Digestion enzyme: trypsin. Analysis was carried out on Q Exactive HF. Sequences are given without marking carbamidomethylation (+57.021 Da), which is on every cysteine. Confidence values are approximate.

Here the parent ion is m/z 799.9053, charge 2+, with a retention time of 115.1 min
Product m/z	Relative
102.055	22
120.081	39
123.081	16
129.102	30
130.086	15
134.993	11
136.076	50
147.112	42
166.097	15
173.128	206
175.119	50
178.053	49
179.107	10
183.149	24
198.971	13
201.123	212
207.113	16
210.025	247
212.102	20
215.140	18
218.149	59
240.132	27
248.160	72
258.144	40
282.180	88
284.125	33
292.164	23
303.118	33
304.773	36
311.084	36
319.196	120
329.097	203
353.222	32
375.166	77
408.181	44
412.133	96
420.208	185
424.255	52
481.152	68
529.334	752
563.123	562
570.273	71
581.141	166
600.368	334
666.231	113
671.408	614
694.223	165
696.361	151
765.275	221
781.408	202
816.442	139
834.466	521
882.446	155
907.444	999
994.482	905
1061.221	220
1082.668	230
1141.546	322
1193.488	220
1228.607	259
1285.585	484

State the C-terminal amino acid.
That is lysine (K).

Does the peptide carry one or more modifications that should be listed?
None to report.

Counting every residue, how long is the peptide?
The peptide is 15 residues long.

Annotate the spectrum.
{"147.112": "y1", "218.149": "y2", "420.208": "y4", "696.361": "y6", "907.444": "y8", "994.482": "y9", "1141.546": "y10", "1285.585": "y12", "201.123": "b2", "129.102": "y1-H2O", "130.086": "y1-NH3", "353.222": "b4-H2O", "173.128": "a2", "240.132": "int. LGS-H2O", "258.144": "int. LGS", "375.166": "int. PNY", "120.081": "F immonium", "136.076": "Y immonium"}

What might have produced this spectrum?
SLLGSFSPNYISDAK
Estimated confidence: very high
Not ruled out: none

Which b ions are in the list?
b2.

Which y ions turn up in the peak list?
y1, y2, y4, y6, y8, y9, y10 and y12.

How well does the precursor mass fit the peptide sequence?
The calculated m/z is 799.9067, so the error is -1.7 ppm.

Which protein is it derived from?
Polycystin cation channel PKD1/PKD2 domain-containing protein (CHLRE_17g715300v5, A0A2K3CPX6), residues 1439 to 1453; the same sequence is also encoded elsewhere (other genes: 1).